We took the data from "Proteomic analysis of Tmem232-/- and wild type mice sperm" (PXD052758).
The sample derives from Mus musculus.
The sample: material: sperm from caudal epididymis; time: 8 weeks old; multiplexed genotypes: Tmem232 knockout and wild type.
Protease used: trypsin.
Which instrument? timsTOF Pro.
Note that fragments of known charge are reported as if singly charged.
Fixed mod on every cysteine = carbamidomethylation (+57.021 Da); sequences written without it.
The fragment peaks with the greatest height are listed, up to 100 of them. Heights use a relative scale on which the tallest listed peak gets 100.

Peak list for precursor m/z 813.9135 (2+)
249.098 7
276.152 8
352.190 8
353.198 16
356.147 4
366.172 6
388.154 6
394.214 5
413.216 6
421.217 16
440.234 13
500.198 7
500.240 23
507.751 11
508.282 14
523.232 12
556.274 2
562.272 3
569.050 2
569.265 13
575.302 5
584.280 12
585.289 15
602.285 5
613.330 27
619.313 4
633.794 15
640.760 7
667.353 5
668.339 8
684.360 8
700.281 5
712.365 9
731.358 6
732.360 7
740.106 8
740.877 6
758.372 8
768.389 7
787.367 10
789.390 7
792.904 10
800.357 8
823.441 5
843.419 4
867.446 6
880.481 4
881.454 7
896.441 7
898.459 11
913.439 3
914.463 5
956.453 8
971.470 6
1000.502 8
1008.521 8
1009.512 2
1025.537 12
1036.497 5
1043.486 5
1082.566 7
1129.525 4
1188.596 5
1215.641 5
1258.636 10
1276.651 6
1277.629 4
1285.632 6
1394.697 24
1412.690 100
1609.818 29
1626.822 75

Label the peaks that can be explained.
y2 = 276.152 | y3 = 413.216 | y4 = 500.240 | y5 = 613.330 | y9 = 1025.537 | y10 = 1188.596 | y12 = 1412.690 | b5 = 602.285 | b7 = 787.367 | b9²⁺ = 507.751 | b13²⁺ = 740.877 | y7-NH3 = 823.441 | y8-H2O²⁺ = 440.234 | y9-NH3 = 1008.521 | y12-H2O = 1394.697 | b4-H2O = 421.217 | b5-H2O = 584.280 | b13-NH3²⁺ = 732.360 | prec = 1626.822

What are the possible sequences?
TIHSYQGQVISHEK
Est. probability: 0.99
Other candidates: none

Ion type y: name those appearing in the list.
y2, y3, y4, y5, y9, y10 and y12.

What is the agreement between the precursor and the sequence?
Computed m/z 813.9154, giving -2.3 ppm error.

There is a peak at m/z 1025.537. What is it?
Peak m/z 1025.537 -> y9: the last 9 residues (QGQVISHEK), charge 1+.